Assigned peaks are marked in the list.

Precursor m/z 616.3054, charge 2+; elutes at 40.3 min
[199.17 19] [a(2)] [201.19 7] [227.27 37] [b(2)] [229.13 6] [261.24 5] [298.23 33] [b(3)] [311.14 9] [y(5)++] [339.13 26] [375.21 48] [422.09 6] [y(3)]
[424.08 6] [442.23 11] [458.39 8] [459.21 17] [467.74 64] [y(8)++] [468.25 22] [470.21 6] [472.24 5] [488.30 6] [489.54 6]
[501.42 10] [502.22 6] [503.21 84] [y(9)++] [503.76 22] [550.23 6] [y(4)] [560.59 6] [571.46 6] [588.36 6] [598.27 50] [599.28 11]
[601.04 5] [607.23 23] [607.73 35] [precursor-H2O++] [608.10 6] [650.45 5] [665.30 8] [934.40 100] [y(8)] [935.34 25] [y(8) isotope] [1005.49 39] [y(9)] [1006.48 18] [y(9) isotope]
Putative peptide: LLAPTDAQSC(cam)R
Assignment confidence: 99%
Molecular formula: C50H86N16O18S
Matched intensity: 58%
Cleavages seen: 5 of 10
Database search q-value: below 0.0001
Taxon: Prymnesium parvum
Neutral mass: 1230.596 Da

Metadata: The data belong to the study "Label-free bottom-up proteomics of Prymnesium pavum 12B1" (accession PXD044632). Material from Prymnesium parvum was analysed. Recorded for this sample: strain: 12B1; material: lyophilized cell pellet; extract: tryptic peptides (urea/SDS lysate). Proteolysis: trypsin. Instrument: Orbitrap Fusion (fragmentation by CID). Low-resolution MS/MS; allow 0.5 m/z on fragment masses.